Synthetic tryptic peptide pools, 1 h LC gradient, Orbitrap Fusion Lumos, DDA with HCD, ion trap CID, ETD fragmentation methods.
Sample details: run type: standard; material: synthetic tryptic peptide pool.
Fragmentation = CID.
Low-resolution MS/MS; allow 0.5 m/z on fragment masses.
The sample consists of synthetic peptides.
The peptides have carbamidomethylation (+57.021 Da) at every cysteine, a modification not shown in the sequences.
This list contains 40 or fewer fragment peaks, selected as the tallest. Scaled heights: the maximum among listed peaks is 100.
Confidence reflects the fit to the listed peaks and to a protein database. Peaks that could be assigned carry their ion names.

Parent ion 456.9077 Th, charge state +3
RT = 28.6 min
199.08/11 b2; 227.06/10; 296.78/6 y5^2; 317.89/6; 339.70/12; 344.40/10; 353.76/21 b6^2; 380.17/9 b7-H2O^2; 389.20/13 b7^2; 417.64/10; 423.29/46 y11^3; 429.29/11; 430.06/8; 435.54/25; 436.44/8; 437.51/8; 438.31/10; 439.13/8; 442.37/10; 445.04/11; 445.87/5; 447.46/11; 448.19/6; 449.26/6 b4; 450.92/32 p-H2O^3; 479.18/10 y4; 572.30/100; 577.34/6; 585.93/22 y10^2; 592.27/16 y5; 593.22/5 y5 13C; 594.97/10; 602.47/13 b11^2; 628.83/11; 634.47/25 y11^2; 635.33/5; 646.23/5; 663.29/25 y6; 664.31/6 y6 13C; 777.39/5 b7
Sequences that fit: {"TPLHWAAIKGQM(ox)": 0.99}
Mods: oxidation on M12; Elemental formula: C62H97N17O16S; Calculated mass: 1367.7020 Da; Share of listed intensity explained: 47%; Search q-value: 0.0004; Observed mass: 1367.701 Da; Termini: one end was not made by the enzyme